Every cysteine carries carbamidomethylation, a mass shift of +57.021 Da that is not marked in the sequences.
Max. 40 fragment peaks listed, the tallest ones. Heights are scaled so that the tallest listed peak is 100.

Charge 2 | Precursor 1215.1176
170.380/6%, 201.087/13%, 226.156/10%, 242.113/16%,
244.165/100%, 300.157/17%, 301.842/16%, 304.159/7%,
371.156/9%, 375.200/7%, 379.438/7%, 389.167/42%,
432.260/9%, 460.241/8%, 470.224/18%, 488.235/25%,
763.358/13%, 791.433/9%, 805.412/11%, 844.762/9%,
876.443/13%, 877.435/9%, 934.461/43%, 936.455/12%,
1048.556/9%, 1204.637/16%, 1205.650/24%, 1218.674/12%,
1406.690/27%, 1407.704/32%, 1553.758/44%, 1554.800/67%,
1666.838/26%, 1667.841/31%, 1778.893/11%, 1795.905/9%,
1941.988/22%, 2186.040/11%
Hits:
* STAEVFQLFSDGVKEFGETLPK	0.90
PTMs: none; Error: +1.8 ppm; Intensity explained: 65%; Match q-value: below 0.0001; Taxon: Sordaria macrospora; Precursor neutral mass: 2428.221 Da; Stretches of unproven order: S1-E4, F6-Q7, S10-D11, G12-V13, K14-E15, F16-L20, P21-K22
Fragment annotation: 244.165 [y2+] | 791.433 [y7+] | 1048.556 [y9+] | 1204.637 [y11+] | 1406.690 [y13+] | 1553.758 [y14+] | 1666.838 [y15+] | 1941.988 [y17+] | 389.167 [b4+] | 488.235 [b5+] | 763.358 [b7+] | 876.443 [b8+] | 2186.040 [b20+] | 226.156 [y2-H2O+] | 242.113 [b3-H2O+] | 371.156 [b4-H2O+] | 470.224 [b5-H2O+] | 460.241 [a5+] | 201.087 [AE internal] | 375.200 [VFQ internal] | 1407.704 [y13+ isotope] | 1667.841 [y15+ isotope]

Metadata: Species: Sordaria macrospora. Peptides were produced with trypsin as the protease.